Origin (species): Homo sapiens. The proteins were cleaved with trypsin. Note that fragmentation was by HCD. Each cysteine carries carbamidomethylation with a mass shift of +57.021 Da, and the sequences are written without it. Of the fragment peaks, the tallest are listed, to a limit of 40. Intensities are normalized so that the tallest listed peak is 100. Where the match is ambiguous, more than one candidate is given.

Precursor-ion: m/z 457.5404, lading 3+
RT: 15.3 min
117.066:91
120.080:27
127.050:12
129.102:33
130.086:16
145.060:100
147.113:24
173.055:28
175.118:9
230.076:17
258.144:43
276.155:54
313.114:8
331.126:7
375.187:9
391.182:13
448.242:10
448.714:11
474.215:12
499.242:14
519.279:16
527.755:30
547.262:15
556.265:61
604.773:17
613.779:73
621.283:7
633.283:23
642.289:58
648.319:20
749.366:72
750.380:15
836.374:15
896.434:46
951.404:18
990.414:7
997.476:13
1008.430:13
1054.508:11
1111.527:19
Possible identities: {"SGN(deam)GGTFTEKDEK": "firm, 99%"}
Calculated monoisotopic mass: 1369.5998 Da | Precursor error: -0.3 ppm | Explained intensity: 89% | From protein: cGMP-specific 3',5'-cyclic phosphodiesterase (PDE5A, O76074) | Residues: 289-301 | Taxon: Homo sapiens
Fragment annotation:
y1: 147.113
y2: 276.155
y3: 391.182
y4: 519.279
y5: 648.319
y6: 749.366
y6++: 375.187
y7: 896.434
y8: 997.476
y8++: 499.242
y9: 1054.508
y9++: 527.755
y10: 1111.527
y10++: 556.265
y11++: 613.779
y12++: 642.289
b2: 145.060
y1-H2O: 129.102
y1-NH3: 130.086
y2-H2O: 258.144
y10-H2O++: 547.262
y11-H2O++: 604.773
y12-H2O++: 633.283
b2-H2O: 127.050
a2: 117.066
int GN(deam): 173.055
int GN(deam)G: 230.076
int N(deam)GGT: 331.126
int TEKD: 474.215
imm F: 120.080